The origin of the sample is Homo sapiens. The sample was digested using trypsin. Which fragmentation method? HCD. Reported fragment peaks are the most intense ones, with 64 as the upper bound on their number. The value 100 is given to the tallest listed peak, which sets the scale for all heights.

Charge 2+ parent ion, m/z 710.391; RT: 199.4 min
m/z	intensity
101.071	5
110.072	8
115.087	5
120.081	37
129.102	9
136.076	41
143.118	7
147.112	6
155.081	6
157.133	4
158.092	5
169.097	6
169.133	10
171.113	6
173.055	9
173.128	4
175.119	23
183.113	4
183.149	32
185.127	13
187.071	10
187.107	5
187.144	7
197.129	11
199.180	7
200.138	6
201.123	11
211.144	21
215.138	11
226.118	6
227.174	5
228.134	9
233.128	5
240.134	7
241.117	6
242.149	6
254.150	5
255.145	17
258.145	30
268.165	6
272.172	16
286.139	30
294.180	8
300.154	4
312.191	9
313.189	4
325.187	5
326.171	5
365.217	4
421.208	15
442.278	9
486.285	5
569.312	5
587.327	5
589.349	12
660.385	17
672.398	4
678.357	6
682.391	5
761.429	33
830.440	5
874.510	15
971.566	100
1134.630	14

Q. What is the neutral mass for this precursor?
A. 1418.767 Da. Working: subtract the proton mass 1.00728 from the m/z, then multiply by 2.

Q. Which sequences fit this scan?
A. N[+0.9840]GIYPLTAFGLPR
Probability correct: 99%

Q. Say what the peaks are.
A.
  175.119 y1
  272.172 y2
  442.278 y4
  589.349 y5
  660.385 y6
  761.429 y7
  874.510 y8
  971.566 y9
  486.285 y9++
  1134.630 y10
  173.055 b2
  286.139 b3
  158.092 y1-NH3
  255.145 y2-NH3
  258.145 a3
  143.118 internal GI-CO
  171.113 internal GI
  183.149 internal PL-CO
  187.144 internal LT-CO
  197.129 internal LT-H2O
  211.144 internal PL
  215.138 internal LT
  268.165 internal GLP
  294.180 internal PLT-H2O
  312.191 internal PLT
  120.081 Imm-F
  136.076 Imm-Y

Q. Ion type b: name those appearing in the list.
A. b2 and b3.

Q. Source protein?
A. Nuclear receptor-binding protein (NRBP1, Q9UHY1), residues 399 to 411.

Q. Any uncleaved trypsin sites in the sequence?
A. No missed cleavages.